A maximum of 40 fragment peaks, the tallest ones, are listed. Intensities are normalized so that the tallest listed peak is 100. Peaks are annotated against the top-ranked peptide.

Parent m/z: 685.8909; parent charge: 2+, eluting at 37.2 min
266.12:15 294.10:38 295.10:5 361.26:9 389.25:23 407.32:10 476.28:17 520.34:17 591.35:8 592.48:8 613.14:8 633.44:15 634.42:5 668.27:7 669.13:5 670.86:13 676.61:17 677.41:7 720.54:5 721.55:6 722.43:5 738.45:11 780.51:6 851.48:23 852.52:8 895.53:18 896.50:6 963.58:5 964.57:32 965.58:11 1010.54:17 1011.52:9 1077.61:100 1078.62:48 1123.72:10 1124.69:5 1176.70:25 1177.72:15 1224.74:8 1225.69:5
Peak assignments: 1077.61: y9, 1078.62: y9 isotope, 294.10: b2, 964.57: y8, 1176.70: y10, 851.48: y7, 389.25: b3-H2O, 895.53: b7, 476.28: y4, 1010.54: b8, 520.34: b4, 633.44: b5, 266.12: a2, 1177.72: y10 isotope, 965.58: y8 isotope, 738.45: y6, 407.32: b3, 1123.72: b9, 361.26: y3, 1011.52: b8 isotope, 1224.74: b10, 613.14: b10^2+, 852.52: y7 isotope, 591.35: y5, 896.50: b7 isotope, 780.51: b6, 1124.69: b9 isotope, 1225.69: b10 isotope, 634.42: b5 isotope
Putative IDs:
1. H[+57.0215]VLIIFDDLTK	75%
2. [+57.0215]-HVLIIFDDLTK	15%
Positional isomers that this scan does not fully resolve.
From protein: ATP synthase subunit alpha (atpA, P9WPU7); Position in protein: 266-276; Species: Mycobacterium tuberculosis; Observed mass: 1369.767 Da

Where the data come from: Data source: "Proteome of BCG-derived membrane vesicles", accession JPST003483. The sample was prepared from Mycobacterium tuberculosis variant bovis BCG. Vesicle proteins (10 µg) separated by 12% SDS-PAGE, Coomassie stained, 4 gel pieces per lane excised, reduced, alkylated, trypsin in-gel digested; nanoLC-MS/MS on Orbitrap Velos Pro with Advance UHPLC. Experimental condition: strain: BCG; material: membrane vesicles; extract: SDS-PAGE in-gel tryptic digest. Peptides were produced with trypsin as the protease. For these measurements the instrument was LTQ Orbitrap Velos Pro. Fragment m/z values are accurate only to about 0.5.